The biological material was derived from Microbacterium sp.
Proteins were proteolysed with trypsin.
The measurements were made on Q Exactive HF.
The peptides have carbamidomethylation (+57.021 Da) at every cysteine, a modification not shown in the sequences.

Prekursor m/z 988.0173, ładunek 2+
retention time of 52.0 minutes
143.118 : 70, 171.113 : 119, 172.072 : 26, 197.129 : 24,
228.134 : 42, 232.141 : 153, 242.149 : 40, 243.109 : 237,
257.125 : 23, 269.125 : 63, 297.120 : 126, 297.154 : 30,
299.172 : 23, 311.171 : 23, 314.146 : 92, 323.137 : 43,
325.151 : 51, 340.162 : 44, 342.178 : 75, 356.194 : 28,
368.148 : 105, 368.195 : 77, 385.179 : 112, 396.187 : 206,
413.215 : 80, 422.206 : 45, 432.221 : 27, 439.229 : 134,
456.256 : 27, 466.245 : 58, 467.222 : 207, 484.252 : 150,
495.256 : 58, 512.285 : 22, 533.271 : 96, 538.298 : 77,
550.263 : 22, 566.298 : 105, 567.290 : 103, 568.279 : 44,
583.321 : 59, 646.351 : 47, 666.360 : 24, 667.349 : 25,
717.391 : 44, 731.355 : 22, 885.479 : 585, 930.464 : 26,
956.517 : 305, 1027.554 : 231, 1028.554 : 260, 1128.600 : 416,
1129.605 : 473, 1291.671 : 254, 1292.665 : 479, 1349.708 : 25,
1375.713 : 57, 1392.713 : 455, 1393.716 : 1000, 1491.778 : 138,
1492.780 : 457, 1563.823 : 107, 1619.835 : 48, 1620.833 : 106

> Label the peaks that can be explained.
m/z 232.141: y2+ +GR
m/z 432.221: y4+ +AE
m/z 533.271: y5+ +T
m/z 646.351: y6+ +L
m/z 717.391: y7+ +A
m/z 885.479: y9+ +PA
m/z 956.517: y10+ +A
m/z 1027.554: y11+ +A
m/z 1128.600: y12+ +T
m/z 1291.671: y13+ +Y
m/z 1392.713: y14+ +T
m/z 1491.778: y15+ +V
m/z 1619.835: y17+ +GA
m/z 171.113: b2+ +VA
m/z 242.149: b3+ +A
m/z 356.194: b4+ +N
m/z 413.215: b5+ +G
m/z 484.252: b6+ +A
m/z 583.321: b7+ +V
m/z 396.187: b5-NH3+
m/z 466.245: b6-H2O+
m/z 467.222: b6-NH3+
m/z 566.298: b7-NH3+
m/z 666.360: b8-H2O+
m/z 667.349: b8-NH3+
m/z 930.464: b10-H2O+
m/z 143.118: a2+
m/z 456.256: a6+
m/z 172.072: int NG
m/z 228.134: int GAV
m/z 243.109: int ANG
m/z 257.125: int AAN
m/z 311.171: int AAPA
m/z 314.146: int AANG
m/z 342.178: int NGAV
m/z 1028.554: y11+ M+1
m/z 1129.605: y12+ M+1

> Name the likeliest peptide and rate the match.
VAANGAVTYTAAPAALTAEGR
Posterior probability: 99%

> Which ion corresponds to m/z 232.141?
At m/z 232.141: y2+, corresponding to the last 2 residues (GR), charge 1+.

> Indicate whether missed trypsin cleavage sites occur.
No missed cleavages.

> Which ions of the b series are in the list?
b2, b3, b4, b5, b6 and b7.

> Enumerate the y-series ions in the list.
y2, y4, y5, y6, y7, y9, y10, y11, y12, y13, y14, y15 and y17.